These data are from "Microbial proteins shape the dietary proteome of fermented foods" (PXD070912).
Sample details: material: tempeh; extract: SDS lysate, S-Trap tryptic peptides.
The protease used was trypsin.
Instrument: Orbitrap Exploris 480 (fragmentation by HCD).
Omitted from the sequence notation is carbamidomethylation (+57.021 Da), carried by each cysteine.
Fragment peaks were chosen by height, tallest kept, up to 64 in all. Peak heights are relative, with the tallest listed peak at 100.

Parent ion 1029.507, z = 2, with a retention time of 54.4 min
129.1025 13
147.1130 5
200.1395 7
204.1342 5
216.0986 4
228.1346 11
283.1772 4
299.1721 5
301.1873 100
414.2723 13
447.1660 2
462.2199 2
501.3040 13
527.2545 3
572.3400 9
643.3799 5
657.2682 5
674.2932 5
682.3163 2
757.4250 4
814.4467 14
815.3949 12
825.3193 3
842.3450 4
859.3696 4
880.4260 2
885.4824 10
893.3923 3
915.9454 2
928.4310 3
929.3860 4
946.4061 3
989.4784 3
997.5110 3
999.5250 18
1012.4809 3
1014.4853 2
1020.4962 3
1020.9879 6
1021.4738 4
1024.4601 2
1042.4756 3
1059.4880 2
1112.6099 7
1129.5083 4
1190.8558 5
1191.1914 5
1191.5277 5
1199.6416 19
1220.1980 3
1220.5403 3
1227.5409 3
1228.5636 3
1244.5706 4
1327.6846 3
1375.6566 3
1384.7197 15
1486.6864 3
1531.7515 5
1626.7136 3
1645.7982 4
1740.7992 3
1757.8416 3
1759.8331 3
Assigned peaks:
- y1 +K, 147.1130
- y2 +G, 204.1342
- y3 +P, 301.1873
- y4 +L, 414.2723
- y5 +S, 501.3040
- y6 +A, 572.3400
- y7 +A, 643.3799
- y8 +N, 757.4250
- y9 +G, 814.4467
- y10 +A, 885.4824
- y11 +N, 999.5250
- y12 +L, 1112.6099
- y13 +S, 1199.6416
- y14 +Q, 1327.6846
- y15 +G, 1384.7197
- y16 +M(ox), 1531.7515
- y17 +N, 1645.7982
- y18 +N, 1759.8331
- y18 2+, 880.4260
- y19 2+ +A, 915.9454
- b2 +NL, 228.1346
- b3 +A, 299.1721
- b5 +NN, 527.2545
- b6 +M(ox), 674.2932
- b8 +GQ, 859.3696
- b9 +S, 946.4061
- b10 +L, 1059.4880
- b12 +NA, 1244.5706
- b15 +GNA, 1486.6864
- b18 +ASL, 1757.8416
- y1-H2O, 129.1025
- y3-H2O, 283.1772
- b6-NH3, 657.2682
- b8-NH3, 842.3450
- b9-NH3, 929.3860
- b10-NH3, 1042.4756
- b12-NH3, 1227.5409
- b17-H2O, 1626.7136
- b18-NH3, 1740.7992
- a2, 200.1395
- precursor-CH4SO 2+, 997.5110
- precursor-H2O 2+, 1020.4962
- precursor-NH3 2+, 1020.9879
- int(QS), 216.0986
- int(ANNM(ox)), 447.1660
ID: NLANNM(ox)GQSLNAGNAASLPGK (firm, 99%)
Mods: oxidation on M6
Elemental formula: C83H140N28O31S
Monoisotopic mass: 2056.9960 Da
Explained intensity: 84%
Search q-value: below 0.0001
Stretches of unproven order: N1-L2